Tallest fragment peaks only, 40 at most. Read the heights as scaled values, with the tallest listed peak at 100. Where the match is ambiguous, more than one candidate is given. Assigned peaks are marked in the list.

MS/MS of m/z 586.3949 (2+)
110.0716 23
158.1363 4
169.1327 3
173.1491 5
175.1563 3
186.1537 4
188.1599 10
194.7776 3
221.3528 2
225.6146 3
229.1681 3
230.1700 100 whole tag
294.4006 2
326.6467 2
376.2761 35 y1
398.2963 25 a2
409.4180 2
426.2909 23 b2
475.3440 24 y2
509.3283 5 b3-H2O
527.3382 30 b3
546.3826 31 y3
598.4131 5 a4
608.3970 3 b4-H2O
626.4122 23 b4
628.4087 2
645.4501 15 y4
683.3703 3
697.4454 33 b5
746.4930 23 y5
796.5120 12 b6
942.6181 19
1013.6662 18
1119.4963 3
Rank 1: (tmt)-PVTVAVK(tmt) - secure
Modified residues: a TMT 6/10/11-plex tag on the N-terminus and a TMT 6/10/11-plex tag on K7; Mass error: +0.9 ppm; Bond coverage: 5 of 6; Protein match: Fibroblast growth factor receptor 3 (FGFR3, P22607); Protein positions: 502-508; Taxon: Homo sapiens; Neutral mass: 1170.775 Da; Order not fixed by the main ion series: P1-V2

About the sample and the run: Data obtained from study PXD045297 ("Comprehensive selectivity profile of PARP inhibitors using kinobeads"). Taxon: Homo sapiens. Experimental condition: material: lysate mix of HEK293, K-562, HepG2 cells and placenta; method: kinobeads pull-down, TMT labelled. For digestion, trypsin was used.